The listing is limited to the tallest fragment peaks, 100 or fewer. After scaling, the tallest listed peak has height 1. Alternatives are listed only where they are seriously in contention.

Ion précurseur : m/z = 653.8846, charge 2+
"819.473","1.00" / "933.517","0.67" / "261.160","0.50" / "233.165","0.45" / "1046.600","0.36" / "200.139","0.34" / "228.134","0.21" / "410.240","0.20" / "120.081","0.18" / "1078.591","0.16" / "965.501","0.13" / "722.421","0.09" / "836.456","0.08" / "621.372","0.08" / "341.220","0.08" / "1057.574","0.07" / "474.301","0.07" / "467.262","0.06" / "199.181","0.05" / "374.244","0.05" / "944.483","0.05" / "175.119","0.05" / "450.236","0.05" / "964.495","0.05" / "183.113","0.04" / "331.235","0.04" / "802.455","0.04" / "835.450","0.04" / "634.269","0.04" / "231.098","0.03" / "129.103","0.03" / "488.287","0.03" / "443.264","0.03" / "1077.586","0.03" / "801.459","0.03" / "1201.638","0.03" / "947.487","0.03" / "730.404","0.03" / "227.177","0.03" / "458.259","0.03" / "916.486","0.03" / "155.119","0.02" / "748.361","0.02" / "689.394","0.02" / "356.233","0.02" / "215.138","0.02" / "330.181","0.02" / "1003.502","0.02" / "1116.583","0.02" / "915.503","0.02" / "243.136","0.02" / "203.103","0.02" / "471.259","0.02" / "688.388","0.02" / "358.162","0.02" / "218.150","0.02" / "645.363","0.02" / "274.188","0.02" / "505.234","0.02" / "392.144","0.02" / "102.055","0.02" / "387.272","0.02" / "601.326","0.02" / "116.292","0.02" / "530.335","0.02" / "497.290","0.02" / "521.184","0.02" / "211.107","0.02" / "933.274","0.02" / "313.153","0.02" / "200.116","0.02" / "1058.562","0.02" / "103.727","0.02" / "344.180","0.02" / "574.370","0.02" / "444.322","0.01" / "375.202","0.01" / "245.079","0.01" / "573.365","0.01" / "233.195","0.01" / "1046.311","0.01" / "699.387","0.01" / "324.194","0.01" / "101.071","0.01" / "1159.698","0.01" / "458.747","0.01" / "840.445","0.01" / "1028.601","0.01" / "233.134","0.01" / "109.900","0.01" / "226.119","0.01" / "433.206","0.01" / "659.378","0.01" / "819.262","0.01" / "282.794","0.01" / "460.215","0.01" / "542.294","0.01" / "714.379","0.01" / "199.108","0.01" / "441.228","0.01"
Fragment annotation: {"819.473": "y7", "933.517": "y8", "261.160": "b2", "233.165": "a2", "1046.600": "y9", "410.240": "y7 2+", "120.081": "immonium F", "722.421": "y6", "621.372": "y5", "474.301": "y4", "467.262": "y8 2+", "199.181": "int LI-CO", "374.244": "b3", "175.119": "y1", "488.287": "b4", "801.459": "y7-H2O", "227.177": "int LI", "458.259": "y8-H2O 2+", "916.486": "y8-NH3", "356.233": "b3-H2O", "915.503": "y8-H2O", "471.259": "b4-NH3", "645.363": "p-NH3 2+", "274.188": "y2", "387.272": "y3", "313.153": "int NPT", "458.747": "y8-NH3 2+", "433.206": "int PTFS", "199.108": "int PT"}
Sequences that fit:
1. FLINPTFSLVR (confidence 99%)
Monoisotopic mass: 1305.7445 Da | Mass error: +7.8 ppm | Bonds covered: 9 of 10 | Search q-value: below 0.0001 | Taxon: Cellulophaga lytica | Precursor neutral mass: 1305.755 Da
Looks chimeric with: NLLEFDEILAK [z=2] - y2 218.150, b2 228.134, y3 331.235, b3 341.220, y4 444.322, y5 573.365, y6 688.388, y8 964.495, y9 1077.586

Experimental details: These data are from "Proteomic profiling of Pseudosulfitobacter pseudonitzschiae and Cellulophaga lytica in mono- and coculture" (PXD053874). Species listed for the study: Cellulophaga lytica and Pseudosulfitobacter pseudonitzschiae. The sample: material: cells from agar colonies; medium: RMAR agar (1.2% agar). The sample was digested using trypsin. For these measurements the instrument was Orbitrap Exploris 480 and fragmentation was done by HCD.